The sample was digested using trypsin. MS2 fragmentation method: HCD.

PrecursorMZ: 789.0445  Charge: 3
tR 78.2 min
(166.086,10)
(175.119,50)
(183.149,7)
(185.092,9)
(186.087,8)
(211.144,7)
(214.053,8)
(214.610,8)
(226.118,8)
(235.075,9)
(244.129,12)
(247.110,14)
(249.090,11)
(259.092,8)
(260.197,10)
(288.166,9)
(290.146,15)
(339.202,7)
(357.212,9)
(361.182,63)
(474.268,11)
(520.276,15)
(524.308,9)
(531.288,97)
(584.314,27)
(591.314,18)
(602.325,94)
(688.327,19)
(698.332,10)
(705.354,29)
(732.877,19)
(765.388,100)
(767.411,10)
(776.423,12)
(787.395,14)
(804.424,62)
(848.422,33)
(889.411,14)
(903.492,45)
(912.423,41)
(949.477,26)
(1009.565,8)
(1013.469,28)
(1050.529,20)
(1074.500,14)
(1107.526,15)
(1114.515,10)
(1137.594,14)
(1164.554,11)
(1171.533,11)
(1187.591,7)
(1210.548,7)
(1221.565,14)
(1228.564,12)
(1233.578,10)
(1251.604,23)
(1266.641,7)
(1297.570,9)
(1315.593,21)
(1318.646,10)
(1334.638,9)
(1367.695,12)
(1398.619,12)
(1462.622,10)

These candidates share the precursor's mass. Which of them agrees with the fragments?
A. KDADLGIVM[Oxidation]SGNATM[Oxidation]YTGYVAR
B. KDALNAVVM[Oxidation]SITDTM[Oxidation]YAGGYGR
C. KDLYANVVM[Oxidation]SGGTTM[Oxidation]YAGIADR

Answer: C, KDLYANVVM[Oxidation]SGGTTM[Oxidation]YAGIADR. The matched b and y ions number 2 for A, 3 for B and 23 for C.

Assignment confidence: 99%
Marked peaks: 175.119 = y1, 290.146 = y2, 361.182 = y3, 474.268 = y4, 531.288 = y5, 602.325 = y6, 765.388 = y7, 912.423 = y8, 1013.469 = y9, 1114.515 = y10, 1171.533 = y11, 1228.564 = y12, 1315.593 = y13, 1462.622 = y14, 244.129 = b2, 357.212 = b3, 520.276 = b4, 591.314 = b5, 705.354 = b6, 804.424 = b7, 903.492 = b8, 1050.529 = b9, 1251.604 = b12, 584.314 = y6-H2O, 848.422 = y8-CH4SO, 949.477 = y9-CH4SO, 1210.548 = y12-H2O, 226.118 = b2-H2O, 339.202 = b3-H2O, 688.327 = b6-NH3, 787.395 = b7-NH3, 1334.638 = b13-H2O, 186.087 = AN internal, 235.075 = M[Oxidation]S internal, 247.110 = VM[Oxidation] internal, 249.090 = TM[Oxidation] internal
Probable co-eluting peptide: LPTEQEIKDTYIK, charge 2, m/z 789.42; its peaks: 211.144 = b2, 260.197 = y2, 524.308 = y4, 698.332 = b6, 1318.646 = b11, 1367.695 = y11